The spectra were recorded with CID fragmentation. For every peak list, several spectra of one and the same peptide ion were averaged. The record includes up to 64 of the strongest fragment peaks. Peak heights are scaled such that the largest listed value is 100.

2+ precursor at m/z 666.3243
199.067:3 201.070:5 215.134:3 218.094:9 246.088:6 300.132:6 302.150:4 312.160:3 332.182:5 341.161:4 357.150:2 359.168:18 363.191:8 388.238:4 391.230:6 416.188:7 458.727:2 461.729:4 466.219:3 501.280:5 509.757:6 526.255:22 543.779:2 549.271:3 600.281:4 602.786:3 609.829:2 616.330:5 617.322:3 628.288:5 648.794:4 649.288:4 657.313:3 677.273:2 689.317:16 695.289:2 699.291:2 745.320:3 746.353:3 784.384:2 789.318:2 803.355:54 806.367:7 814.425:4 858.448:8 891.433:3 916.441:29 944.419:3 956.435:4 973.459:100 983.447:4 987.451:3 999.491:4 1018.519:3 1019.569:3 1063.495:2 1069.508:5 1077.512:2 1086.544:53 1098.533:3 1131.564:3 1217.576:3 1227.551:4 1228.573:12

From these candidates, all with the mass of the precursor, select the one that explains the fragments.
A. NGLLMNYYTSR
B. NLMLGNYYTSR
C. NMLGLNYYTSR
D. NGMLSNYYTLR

C, i.e. NMLGLNYYTSR.

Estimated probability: 99%
Ion assignments: 363.191 (y3); 526.255 (y4); 689.317 (y5); 803.355 (y6); 916.441 (y7); 458.727 (y7(2+)); 973.459 (y8); 1086.544 (y9); 543.779 (y9(2+)); 1217.576 (y10); 246.088 (b2); 359.168 (b3); 416.188 (b4); 806.367 (b7); 956.435 (y8-NH3); 1069.508 (y9-NH3); 600.281 (y10-H2O(2+)); 341.161 (b3-H2O); 218.094 (a2); 657.313 (p-H2O(2+)); 302.150 (int. MLG)